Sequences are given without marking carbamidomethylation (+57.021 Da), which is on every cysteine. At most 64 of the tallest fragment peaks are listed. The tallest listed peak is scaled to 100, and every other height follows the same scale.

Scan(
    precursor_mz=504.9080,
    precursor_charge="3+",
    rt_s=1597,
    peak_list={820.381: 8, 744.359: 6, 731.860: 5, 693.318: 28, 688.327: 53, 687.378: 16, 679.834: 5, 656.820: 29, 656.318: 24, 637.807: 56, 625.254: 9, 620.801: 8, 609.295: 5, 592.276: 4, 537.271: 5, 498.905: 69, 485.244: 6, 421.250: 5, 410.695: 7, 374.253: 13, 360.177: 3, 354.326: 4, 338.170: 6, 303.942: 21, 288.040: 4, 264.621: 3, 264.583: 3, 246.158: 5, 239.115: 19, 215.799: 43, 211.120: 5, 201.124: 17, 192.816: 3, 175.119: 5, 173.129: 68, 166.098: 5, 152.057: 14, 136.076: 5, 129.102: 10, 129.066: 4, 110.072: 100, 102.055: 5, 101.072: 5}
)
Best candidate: HTGGSPRPPCQYR
Certainty: 99%
Modifications: only the fixed ones; Chemical formula: C63H97N23O19S; Matched intensity: 49%; Backbone bonds with an ion: 6 of 12; From protein: Angiogenin (Ang, P21570); Location: 106-118; Neutral mass: 1511.702 Da
Peaks accounted for: 101.072 -> Imm-Q; 110.072 -> Imm-H; 136.076 -> Imm-Y; 175.119 -> y1; 211.120 -> a2; 239.115 -> b2; 338.170 -> b7-H2O++; 410.695 -> y6++; 498.905 -> prec-H2O+++; 537.271 -> y8++; 609.295 -> y10++; 637.807 -> y11++; 688.327 -> y12++; 820.381 -> y6

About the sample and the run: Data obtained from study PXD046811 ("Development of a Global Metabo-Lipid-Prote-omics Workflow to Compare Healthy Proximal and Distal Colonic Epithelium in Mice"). Organism of origin: Mus musculus. The sample: genotype: wild type; health: healthy. Enzymatic digestion was performed using trypsin. Peptides were fragmented with HCD and the spectra were recorded on Q Exactive HF-X.